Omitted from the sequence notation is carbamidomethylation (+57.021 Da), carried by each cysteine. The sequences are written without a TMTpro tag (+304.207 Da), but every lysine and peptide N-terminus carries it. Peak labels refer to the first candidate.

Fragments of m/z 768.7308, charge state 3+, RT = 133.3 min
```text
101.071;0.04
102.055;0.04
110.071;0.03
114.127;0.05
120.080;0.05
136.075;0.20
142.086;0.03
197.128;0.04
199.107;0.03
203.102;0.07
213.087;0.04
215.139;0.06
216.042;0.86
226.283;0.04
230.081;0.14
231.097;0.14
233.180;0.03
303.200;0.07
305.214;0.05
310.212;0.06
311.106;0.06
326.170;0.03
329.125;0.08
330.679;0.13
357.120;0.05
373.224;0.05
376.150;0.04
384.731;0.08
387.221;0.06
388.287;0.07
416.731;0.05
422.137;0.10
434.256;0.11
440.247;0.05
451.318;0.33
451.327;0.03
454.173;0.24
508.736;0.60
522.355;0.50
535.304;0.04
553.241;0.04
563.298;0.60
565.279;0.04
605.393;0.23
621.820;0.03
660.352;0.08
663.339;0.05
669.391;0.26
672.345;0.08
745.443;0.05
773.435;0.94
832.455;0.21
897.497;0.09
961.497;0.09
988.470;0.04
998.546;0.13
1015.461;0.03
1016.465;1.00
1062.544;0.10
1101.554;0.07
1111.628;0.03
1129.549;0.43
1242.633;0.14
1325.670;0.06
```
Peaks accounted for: 451.318 is y1 +K | 522.355 is y2 +A | 669.391 is y3 +M[Oxidation] | 832.455 is y4 +Y | 416.731 is y4²⁺ | 961.497 is y5 +E | 1062.544 is y6 +T | 434.256 is b1 +E | 563.298 is b2 +E | 660.352 is b3 +P | 773.435 is b4 +I | 1016.465 is b5 +Y[Phospho] | 1129.549 is b6 +I | 1242.633 is b7 +I | 605.393 is y3-CH4SO | 384.731 is y4-CH4SO²⁺ | 897.497 is y5-CH4SO | 998.546 is y6-CH4SO | 1111.628 is y7-CH4SO | 1325.670 is b8-H2O | 535.304 is a2 | 745.443 is a4 | 988.470 is a5 | 1101.554 is a6 | 197.128 is int IT-H2O | 203.102 is int TE-CO | 213.087 is int TE-H2O | 215.139 is int IT | 231.097 is int TE | 311.106 is int YM[Oxidation] | 329.125 is int IY[Phospho]-CO | 357.120 is int IY[Phospho] | 454.173 is int PIY[Phospho] | 102.055 is imm. E | 136.075 is imm. Y | 216.042 is imm. Y(ph) | 305.214 is whole tag
Proposed sequence: EEPIY[Phospho]IITEYM[Oxidation]AK, confident, 99%
Modifications: phosphorylation on Y5 and oxidation on M11
Elemental formula: C90[13C]14H165N16[15N]4O33PS
Mass error: +2.1 ppm
Cleavages seen: 12 of 12
Protein match: Tyrosine-protein kinase Lyn (LYN, P07948)
Position in protein: 312-324
Taxon: Homo sapiens
Residues the ladder does not order: none

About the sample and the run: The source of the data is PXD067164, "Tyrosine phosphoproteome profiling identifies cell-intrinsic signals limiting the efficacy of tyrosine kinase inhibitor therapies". The sample comes from Homo sapiens. Urea lysis, reduction/alkylation, trypsin digestion, C18 desalting, TMTpro labelling and pooling, anti-phosphotyrosine (4G10, PT-66) immunoprecipitation plus Fe-NTA enrichment; 140-min C18 nanoLC gradient, DDA on Orbitrap Exploris 480. Conditions of this sample: material: cultured cancer cells; medium: RPMI-1640 with 10% FBS; extract: phosphotyrosine peptide immunoprecipitation then Fe-NTA enrichment. Protease used: trypsin. The mass spectrometer used was Orbitrap Exploris 480, with HCD as the fragmentation method.